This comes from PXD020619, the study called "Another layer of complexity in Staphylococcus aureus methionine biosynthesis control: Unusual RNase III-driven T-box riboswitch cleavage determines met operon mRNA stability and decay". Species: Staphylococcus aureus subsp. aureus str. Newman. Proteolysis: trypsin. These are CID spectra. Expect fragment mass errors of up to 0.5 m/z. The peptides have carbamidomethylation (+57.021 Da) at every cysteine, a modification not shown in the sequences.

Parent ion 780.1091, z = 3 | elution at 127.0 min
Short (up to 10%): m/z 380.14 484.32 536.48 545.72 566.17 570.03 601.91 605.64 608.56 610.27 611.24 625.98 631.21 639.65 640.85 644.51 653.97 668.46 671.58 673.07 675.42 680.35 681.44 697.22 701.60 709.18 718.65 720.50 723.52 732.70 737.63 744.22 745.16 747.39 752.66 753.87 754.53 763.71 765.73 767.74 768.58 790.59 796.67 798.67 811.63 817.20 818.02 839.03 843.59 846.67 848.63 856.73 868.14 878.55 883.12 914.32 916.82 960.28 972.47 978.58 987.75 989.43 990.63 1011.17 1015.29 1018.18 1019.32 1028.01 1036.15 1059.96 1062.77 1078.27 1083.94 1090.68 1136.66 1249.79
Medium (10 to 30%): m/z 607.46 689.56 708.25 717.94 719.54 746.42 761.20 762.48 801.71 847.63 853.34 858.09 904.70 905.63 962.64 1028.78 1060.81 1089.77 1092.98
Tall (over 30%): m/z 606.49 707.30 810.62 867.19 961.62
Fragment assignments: [(601.91, "y13(2+)"), (606.49, "y5"), (607.46, "y5 M+1"), (653.97, "b11(2+)"), (689.56, "b12(2+)"), (717.94, "b13(2+)"), (719.54, "y6"), (720.50, "y6 M+1"), (746.42, "b14(2+)"), (790.59, "y7"), (801.71, "b16-18(2+)"), (810.62, "b16(2+)"), (847.63, "y8"), (848.63, "y8 M+1"), (858.09, "b17-18(2+)"), (867.19, "b17(2+)"), (904.70, "y9"), (905.63, "y9 M+1"), (961.62, "y10"), (962.64, "y10 M+1"), (1019.32, "y20-18(2+)"), (1028.78, "b20(2+)"), (1089.77, "y12"), (1090.68, "y12 M+1"), (1092.98, "b21(2+)"), (1136.66, "b9"), (1249.79, "b10")]
Ranked matches:
* FK[Label:13C(6)15N(2)]QVTDYVFIGAGGGAIPLLQK[Label:13C(6)15N(2)], 0.99
Theoretical neutral mass: 2337.3068 Da | Precursor mass error: -0.5 ppm | Intensity explained: 55% | Bond coverage: 11 of 21 | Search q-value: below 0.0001 | Taxon: Staphylococcus aureus | Neutral mass: 2337.305 Da | Residues whose order the peaks leave open: F1-F9, P18-L20